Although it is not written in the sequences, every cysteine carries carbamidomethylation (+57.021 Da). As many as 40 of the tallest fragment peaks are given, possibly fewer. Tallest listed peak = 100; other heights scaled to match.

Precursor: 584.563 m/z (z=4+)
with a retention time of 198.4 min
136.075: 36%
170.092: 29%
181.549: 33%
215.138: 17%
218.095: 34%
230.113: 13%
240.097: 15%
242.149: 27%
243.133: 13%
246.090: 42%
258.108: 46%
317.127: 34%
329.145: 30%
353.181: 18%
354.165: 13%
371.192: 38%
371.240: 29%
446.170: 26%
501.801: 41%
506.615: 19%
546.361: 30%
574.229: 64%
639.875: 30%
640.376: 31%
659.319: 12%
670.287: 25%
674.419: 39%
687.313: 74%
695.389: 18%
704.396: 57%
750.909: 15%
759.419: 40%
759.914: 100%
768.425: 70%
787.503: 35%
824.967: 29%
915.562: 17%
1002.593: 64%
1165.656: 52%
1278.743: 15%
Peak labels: 546.361 -> y4+, 674.419 -> y5+, 787.503 -> y6+, 915.562 -> y7+, 1002.593 -> y8+, 501.801 -> y8++, 1165.656 -> y9+, 1278.743 -> y10+, 639.875 -> y10++, 704.396 -> y11++, 768.425 -> y12++, 824.967 -> y13++, 246.090 -> b2+, 317.127 -> b3+, 446.170 -> b4+, 574.229 -> b5+, 687.313 -> b6+, 695.389 -> y11-H2O++, 759.419 -> y12-H2O++, 759.914 -> y12-NH3++, 670.287 -> b6-NH3+, 218.095 -> a2+, 659.319 -> a6+, 215.138 -> internal EI-CO, 230.113 -> internal EQ-CO, 240.097 -> internal EQ-H2O, 242.149 -> internal QI, 243.133 -> internal EI, 258.108 -> internal EQ, 329.145 -> internal AEQ, 353.181 -> internal EQI-H2O, 371.192 -> internal EQI, 136.075 -> Imm-Y, 640.376 -> y10++ isotope
Proposed peptide: NMAEQIIQEIYSQIQSKK[+56.0262]K, probability 0.45; alternatively NMAEQIIQEIYSQIQSK[+56.0262]KK, probability 0.45
Same sequence; the site is what is uncertain.
Protein: Transketolase (TKT, P29401) | Taxon: Homo sapiens

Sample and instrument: The study's record names Escherichia coli and Homo sapiens. The protease used was trypsin. Measured on Orbitrap Eclipse (HCD).